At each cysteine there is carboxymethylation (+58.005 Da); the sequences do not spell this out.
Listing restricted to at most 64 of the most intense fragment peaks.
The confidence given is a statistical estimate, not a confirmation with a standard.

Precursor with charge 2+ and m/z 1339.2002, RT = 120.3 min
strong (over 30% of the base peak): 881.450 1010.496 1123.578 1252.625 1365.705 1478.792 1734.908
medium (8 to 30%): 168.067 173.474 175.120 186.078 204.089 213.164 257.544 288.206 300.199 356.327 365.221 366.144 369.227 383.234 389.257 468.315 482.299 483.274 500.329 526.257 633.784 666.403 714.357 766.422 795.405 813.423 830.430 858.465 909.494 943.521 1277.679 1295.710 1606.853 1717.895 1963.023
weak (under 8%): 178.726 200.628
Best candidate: VISTVTNN(deam)IQQIIEIEDTFETLR, strong; VISTVTN(deam)NIQQIIEIEDTFETLR, very weak
The doubt is over which residue is modified.
Molecular formula: C117H193N29O42
Mass error: +0.0 ppm
Share of listed intensity explained: 71%
Bonds covered: 16 of 22
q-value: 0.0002
Neutral mass: 2676.386 Da
Marked peaks under the best match: 175.120 (y1); 288.206 (y2); 389.257 (y3); 766.422 (y6); 881.450 (y7); 1010.496 (y8); 1123.578 (y9); 1252.625 (y10); 1365.705 (y11); 1478.792 (y12); 1606.853 (y13); 1734.908 (y14); 1963.023 (y16); 213.164 (b2); 300.199 (b3); 830.430 (b8); 943.521 (b9); 795.405 (y13-17(2+)); 1717.895 (y14-17); 383.234 (b4-18); 482.299 (b5-18); 813.423 (b8-17); 1295.710 (b12-17)

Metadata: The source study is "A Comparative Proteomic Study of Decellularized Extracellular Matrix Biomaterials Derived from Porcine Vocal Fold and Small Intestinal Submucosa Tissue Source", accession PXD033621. The specimen is from Sus scrofa. Sample details: material: small intestinal submucosa; treatment: decellularized (commercial). For digestion, trypsin was used. Spectra were acquired on Orbitrap Fusion.